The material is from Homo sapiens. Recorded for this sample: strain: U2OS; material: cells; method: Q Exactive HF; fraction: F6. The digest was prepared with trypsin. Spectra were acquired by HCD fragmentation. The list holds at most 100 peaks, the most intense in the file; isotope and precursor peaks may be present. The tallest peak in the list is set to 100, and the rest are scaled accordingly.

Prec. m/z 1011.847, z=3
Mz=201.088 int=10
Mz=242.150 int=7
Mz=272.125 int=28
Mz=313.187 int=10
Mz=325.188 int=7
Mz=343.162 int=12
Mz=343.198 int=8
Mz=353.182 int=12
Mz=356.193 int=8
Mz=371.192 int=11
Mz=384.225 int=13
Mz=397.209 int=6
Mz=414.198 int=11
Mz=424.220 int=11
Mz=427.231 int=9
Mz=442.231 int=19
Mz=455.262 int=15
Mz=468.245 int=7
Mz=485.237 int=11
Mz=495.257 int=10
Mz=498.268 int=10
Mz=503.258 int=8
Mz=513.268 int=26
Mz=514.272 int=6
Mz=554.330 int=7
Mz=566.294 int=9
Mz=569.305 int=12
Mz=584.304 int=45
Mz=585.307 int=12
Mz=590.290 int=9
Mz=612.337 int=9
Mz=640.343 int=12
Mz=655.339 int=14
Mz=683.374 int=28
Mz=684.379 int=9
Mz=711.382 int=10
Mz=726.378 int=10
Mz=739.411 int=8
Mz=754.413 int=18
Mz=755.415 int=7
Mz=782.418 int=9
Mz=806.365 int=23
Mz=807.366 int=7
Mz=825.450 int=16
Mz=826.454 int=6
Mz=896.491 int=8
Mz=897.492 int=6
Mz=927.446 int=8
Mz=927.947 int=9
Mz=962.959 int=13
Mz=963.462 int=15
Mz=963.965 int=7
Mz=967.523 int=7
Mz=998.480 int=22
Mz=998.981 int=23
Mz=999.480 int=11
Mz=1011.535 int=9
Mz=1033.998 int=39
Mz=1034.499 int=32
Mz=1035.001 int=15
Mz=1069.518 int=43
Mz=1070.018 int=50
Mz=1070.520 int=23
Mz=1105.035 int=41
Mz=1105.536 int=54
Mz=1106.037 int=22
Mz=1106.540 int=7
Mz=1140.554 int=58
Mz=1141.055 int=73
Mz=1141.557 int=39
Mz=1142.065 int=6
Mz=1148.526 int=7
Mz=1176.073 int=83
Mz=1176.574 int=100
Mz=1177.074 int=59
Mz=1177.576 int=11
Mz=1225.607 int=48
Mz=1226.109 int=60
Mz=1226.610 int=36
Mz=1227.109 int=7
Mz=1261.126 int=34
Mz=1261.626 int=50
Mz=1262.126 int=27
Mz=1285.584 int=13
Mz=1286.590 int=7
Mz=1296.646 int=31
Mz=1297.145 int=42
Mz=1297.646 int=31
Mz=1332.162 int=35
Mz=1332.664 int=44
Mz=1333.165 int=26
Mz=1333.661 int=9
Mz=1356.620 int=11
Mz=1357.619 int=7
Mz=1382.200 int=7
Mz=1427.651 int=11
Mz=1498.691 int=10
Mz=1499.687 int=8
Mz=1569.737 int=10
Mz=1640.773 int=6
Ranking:
#1 EAAVAAAVAAAAAAAAAAAAAAAHQVDSESPSSGR - 90%
Modifications: none
Formula: C125H205N41O47
Matched intensity: 90%
Cleavages seen: 24 of 34
Protein: Zinc finger and BTB domain-containing protein 8B (ZBTB8B, Q8NAP8)
Protein positions: 131-165
Observed mass: 3032.519 Da
Order taken from the database: E1-A2, Q25-D27, S28-E29, P31-R35
Assigned peaks: 201.088 [b2]; 242.150 [internal-AAV]; 272.125 [b3]; 313.187 [internal-AAVA]; 343.162 [internal-QVD]; 343.198 [a4]; 353.182 [b4-H2O]; 371.192 [b4]; 424.220 [b5-H2O]; 442.231 [b5]; 495.257 [b6-H2O]; 503.258 [y5]; 513.268 [b6]; 514.272 [b6 isotope]; 566.294 [b7-H2O]; 584.304 [b7]; 585.307 [b7 isotope]; 590.290 [y6]; 683.374 [b8]; 684.379 [b8 isotope]; 754.413 [b9]; 755.415 [b9 isotope]; 806.365 [y8]; 807.366 [y8 isotope]; 825.450 [b10]; 826.454 [b10 isotope]; 896.491 [b11]; 897.492 [b11 isotope]; 927.446 [y20++]; 927.947 [y20++ isotope]; 962.959 [y21++]; 963.462 [y21++ isotope]; 963.965 [y21++ 2nd isotope]; 967.523 [b12]; 998.480 [y22++]; 998.981 [y22++ isotope]; 999.480 [y22++ 2nd isotope]; 1033.998 [y23++]; 1034.499 [y23++ isotope]; 1035.001 [y23++ 2nd isotope]; 1069.518 [y24++]; 1070.018 [y24++ isotope]; 1070.520 [y24++ 2nd isotope]; 1105.035 [y25++]; 1105.536 [y25++ isotope]; 1106.037 [y25++ 2nd isotope]; 1106.540 [y25++ 3rd isotope]; 1140.554 [y26++]; 1141.055 [y26++ isotope]; 1141.557 [y26++ 2nd isotope]; 1142.065 [y26++ 3rd isotope]; 1148.526 [y11]; 1176.073 [y27++]; 1176.574 [y27++ isotope]; 1177.074 [y27++ 2nd isotope]; 1177.576 [y27++ 3rd isotope]; 1225.607 [y28++]; 1226.109 [y28++ isotope]; 1226.610 [y28++ 2nd isotope]; 1227.109 [y28++ 3rd isotope]; 1261.126 [y29++]; 1261.626 [y29++ isotope]; 1262.126 [y29++ 2nd isotope]; 1285.584 [y12]; 1286.590 [y12 isotope]; 1296.646 [y30++]; 1297.145 [y30++ isotope]; 1297.646 [y30++ 2nd isotope]; 1332.162 [y31++]; 1332.664 [y31++ isotope]; 1333.165 [y31++ 2nd isotope]; 1333.661 [y31++ 3rd isotope]; 1356.620 [y13]; 1357.619 [y13 isotope]; 1427.651 [y14]; 1498.691 [y15]; 1499.687 [y15 isotope]; 1569.737 [y16]; 1640.773 [y17]